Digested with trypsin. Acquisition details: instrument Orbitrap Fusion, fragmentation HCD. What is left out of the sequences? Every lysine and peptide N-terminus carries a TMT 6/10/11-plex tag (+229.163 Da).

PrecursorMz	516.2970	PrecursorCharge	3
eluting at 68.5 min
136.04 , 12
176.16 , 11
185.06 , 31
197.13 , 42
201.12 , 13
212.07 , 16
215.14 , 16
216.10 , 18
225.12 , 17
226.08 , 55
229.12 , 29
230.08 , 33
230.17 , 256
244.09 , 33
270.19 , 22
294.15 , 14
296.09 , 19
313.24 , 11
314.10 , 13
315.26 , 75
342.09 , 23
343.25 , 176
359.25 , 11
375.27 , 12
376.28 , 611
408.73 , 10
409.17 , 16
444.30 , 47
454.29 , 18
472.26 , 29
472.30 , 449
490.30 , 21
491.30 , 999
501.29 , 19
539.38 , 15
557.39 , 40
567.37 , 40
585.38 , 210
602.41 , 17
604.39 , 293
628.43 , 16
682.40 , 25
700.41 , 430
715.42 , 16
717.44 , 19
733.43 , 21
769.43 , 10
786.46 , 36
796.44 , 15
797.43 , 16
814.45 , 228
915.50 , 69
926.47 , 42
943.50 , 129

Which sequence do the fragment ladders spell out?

Precursor: m/z 516.2970; charge: 3+; neutral mass: 1545.869 Da.

The y ladder begins at 19.018 (water plus a proton) and is read from the C-terminus:
y1 376.28: +357.26 = K(+229.16)
y2 491.30: +115.02 = D
y3 604.39: +113.09 = L/I
y4 733.43: +129.04 = E
From: last y ion; to: whole peptide (MH+); difference: 813.45 = an unread stretch

Stepping through the b ions from the N-terminus, beginning from a proton (1.007):
b1 343.25: +342.24 = L/I with the terminal +229.16
b2 472.30: +129.05 = E
b3 585.38: +113.08 = L/I
b4 700.41: +115.03 = D
b5 814.45: +114.04 = N
b6 943.50: +129.05 = E
Spacing between the final b ion and MH+ minus water: 585.37 = an unread stretch

Spectrum assigned to IELDNELDK (calc. 1545.866 Da). These steps cannot tell L from I.

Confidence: 99%
Labelled peaks: 376.28 = y1, 491.30 = y2, 604.39 = y3, 733.43 = y4, 343.25 = b1, 472.30 = b2, 585.38 = b3, 700.41 = b4, 814.45 = b5, 943.50 = b6, 359.25 = y1-NH3, 715.42 = y4-H2O, 454.29 = b2-H2O, 567.37 = b3-H2O, 682.40 = b4-H2O, 796.44 = b5-H2O, 797.43 = b5-NH3, 926.47 = b6-NH3, 315.26 = a1, 444.30 = a2, 557.39 = a3, 786.46 = a5, 915.50 = a6, 201.12 = int LD-CO, 216.10 = int NE-CO, 226.08 = int NE-H2O, 229.12 = int LD, 230.08 = int DN, 244.09 = int NE, 230.17 = cleaved tag